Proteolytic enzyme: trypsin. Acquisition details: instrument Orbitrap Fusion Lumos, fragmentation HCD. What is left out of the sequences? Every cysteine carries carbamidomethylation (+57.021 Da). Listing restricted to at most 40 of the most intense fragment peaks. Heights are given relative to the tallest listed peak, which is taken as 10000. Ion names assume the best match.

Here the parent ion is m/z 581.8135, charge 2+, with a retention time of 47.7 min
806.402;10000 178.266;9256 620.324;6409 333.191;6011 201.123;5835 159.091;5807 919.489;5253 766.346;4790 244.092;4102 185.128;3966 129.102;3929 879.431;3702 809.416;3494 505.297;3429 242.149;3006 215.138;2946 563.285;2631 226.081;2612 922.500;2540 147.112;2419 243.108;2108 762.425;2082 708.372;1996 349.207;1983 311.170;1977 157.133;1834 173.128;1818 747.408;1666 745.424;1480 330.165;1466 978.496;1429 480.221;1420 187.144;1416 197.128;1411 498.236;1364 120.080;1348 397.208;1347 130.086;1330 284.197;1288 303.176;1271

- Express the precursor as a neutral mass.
  Applying (m/z − 1.00728) × 2 yields 1161.612 Da.

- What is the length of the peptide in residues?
  10 residues in total.

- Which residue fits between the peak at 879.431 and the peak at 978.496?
  Gap of 99.065 observed, consistent with residue mass 99.068 for valine (V).

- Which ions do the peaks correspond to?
  766.35: y6; 185.13: b2; 879.43: y7; 157.13: a2; 745.42: b7; 978.50: y8; 120.08: imm(F); 284.20: b3; 303.18: y2

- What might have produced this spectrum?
  1. LAVISNFDQR (firm, 99%)
Probably co-isolated: ENIWDGVTTK, charge 2, m/z 581.79; its peaks: 147.11: y1; 244.09: b2; 349.21: y3; 505.30: y5; 620.32: y6; 806.40: y7; 919.49: y8